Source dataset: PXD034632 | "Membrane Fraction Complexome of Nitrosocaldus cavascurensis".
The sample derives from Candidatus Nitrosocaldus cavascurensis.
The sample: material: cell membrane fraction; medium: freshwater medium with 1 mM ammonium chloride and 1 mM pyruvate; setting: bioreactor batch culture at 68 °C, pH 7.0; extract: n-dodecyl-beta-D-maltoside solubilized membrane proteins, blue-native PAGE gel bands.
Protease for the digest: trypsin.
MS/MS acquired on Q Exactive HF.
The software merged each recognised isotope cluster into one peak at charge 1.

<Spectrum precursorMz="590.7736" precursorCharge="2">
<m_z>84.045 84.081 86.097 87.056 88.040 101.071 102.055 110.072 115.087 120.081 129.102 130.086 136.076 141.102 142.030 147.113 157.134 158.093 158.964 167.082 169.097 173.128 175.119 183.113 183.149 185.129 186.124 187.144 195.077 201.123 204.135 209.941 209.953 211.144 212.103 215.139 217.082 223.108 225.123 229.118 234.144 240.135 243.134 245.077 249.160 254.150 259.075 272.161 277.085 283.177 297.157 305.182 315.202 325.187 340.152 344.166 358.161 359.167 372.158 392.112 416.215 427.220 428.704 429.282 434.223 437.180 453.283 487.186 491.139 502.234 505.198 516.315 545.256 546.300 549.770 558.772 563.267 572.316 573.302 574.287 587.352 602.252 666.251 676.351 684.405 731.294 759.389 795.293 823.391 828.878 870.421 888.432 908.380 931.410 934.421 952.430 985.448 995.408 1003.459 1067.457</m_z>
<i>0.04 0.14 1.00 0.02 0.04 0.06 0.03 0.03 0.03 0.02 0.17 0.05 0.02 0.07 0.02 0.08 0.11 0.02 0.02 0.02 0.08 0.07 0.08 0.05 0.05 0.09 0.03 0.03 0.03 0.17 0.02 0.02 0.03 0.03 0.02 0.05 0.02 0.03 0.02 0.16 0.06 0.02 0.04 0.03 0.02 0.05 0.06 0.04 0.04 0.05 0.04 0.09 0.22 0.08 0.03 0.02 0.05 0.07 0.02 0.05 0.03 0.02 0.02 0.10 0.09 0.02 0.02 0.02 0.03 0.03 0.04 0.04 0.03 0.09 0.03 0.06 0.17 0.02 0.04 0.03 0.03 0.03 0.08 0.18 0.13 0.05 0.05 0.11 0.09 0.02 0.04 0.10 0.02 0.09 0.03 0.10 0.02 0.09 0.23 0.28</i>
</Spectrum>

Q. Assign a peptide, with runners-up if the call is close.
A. IDEM[+15.9949]IEEASK
Match confidence: 0.99

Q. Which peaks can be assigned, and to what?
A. 84.045 [immonium E-H2O], 84.081 [immonium K-NH3], 86.097 [immonium L/I], 88.040 [immonium D], 102.055 [immonium E], 129.102 [y1-H2O], 130.086 [y1-NH3], 147.113 [y1], 201.123 [a2], 215.139 [int IE-CO], 217.082 [int DE-CO], 225.123 [int IE-H2O], 229.118 [b2], 234.144 [y2], 243.134 [int IE], 245.077 [int DE], 259.075 [int EM[+15.9949]-H2O], 277.085 [int EM[+15.9949]], 305.182 [y3], 340.152 [b3-H2O], 358.161 [b3], 392.112 [int DEM[+15.9949]], 416.215 [y4-H2O], 434.223 [y4], 487.186 [b4-H2O], 505.198 [b4], 545.256 [y5-H2O], 558.772 [precursor-CH4SO 2+], 563.267 [y5], 676.351 [y6], 759.389 [y7-CH4SO], 823.391 [y7], 888.432 [y8-CH4SO], 934.421 [y8-H2O], 952.430 [y8], 1003.459 [y9-CH4SO], 1067.457 [y9]

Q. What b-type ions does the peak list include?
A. b2, b3 and b4.